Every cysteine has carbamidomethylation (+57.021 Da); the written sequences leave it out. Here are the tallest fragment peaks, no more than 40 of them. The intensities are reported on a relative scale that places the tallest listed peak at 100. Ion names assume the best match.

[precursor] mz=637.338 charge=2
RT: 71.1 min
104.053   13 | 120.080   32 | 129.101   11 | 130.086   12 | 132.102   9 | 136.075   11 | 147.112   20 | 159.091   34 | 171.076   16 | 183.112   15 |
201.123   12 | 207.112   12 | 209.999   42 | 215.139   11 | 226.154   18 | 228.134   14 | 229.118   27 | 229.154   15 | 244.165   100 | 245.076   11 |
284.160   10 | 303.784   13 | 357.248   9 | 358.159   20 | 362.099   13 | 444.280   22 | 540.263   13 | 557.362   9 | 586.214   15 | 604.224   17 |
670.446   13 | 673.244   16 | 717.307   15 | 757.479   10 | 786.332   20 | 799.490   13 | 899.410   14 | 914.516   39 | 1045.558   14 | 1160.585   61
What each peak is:
y1 147.11
y2 244.17
y3 357.25
y4 444.28
y5 557.36
y6 670.45
y7 799.49
y8 914.52
y9 1045.56
y10 1160.59
b2 229.12
b5 604.22
b6 717.31
y1-H2O 129.10
y1-NH3 130.09
y2-H2O 226.15
b5-H2O 586.21
b8-H2O 899.41
a2 201.12
int(DE) 245.08
int(DEL) 358.16
int(DMD) 362.10
imm. M 104.05
Best hit: IDMDELLSIPK
How sure: 99%
Mods: none | Molecular formula: C56H96N12O19S | Matched intensity: 63% | Cleavages seen: 10 of 10 | Protein match: phosphoenolpyruvate carboxykinase (GTP) (LOC116303070, A0A6P8IMW7) | Neutral mass: 1272.661 Da

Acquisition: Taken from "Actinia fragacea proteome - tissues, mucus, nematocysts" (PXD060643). This one is from Actinia fragacea. Recorded for this sample: extract: SDT buffer protein extract, trypsin digest. Cleaved with trypsin. Tandem mass spectra were obtained on Q Exactive HF by means of HCD fragmentation.